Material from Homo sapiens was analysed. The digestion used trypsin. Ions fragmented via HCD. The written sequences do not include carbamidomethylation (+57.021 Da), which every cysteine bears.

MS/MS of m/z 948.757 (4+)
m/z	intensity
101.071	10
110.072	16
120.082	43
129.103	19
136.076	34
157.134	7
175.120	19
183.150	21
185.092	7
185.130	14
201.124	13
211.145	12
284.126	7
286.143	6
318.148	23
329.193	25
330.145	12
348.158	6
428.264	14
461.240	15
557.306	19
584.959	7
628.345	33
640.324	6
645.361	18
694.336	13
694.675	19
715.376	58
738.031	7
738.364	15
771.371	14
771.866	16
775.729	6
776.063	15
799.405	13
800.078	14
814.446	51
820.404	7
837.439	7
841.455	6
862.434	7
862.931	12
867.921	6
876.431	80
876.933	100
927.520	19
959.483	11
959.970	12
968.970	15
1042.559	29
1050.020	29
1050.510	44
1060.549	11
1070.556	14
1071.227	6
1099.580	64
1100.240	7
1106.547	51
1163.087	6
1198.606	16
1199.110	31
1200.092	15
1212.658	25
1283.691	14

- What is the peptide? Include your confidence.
  RGPNKFFFQMCQPIPSYLIALAIGDLVSAEVGPR
Estimated confidence: very strong, 99%

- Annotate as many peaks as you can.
  175.120 [y1], 329.193 [y3], 428.264 [y4], 557.306 [y5], 628.345 [y6], 715.376 [y7], 814.446 [y8], 927.520 [y9], 1042.559 [y10], 1099.580 [y11], 1212.658 [y12], 1283.691 [y13], 771.371 [b12++], 876.431 [b14++], 1050.020 [b17++], 1106.547 [b18++], 738.031 [b18+++], 1163.087 [b19++], 775.729 [b19+++], 1198.606 [b20++], 799.405 [b20+++], 867.921 [b14-NH3++], 959.483 [b16-H2O++], 959.970 [b16-NH3++], 157.134 [int IA-CO], 183.150 [int PI-CO], 185.092 [int PS], 185.130 [int IA], 211.145 [int PI], 286.143 [int IGD], 330.145 [int PSY-H2O], 348.158 [int PSY], 461.240 [int IPSY], 645.361 [int PSYLIA], 101.071 [imm Q], 120.082 [imm F], 136.076 [imm Y], 738.364 [b18+++ 13C], 771.866 [b12++ 13C], 776.063 [b19+++ 13C], 876.933 [b14++ 13C], 1199.110 [b20++ 13C]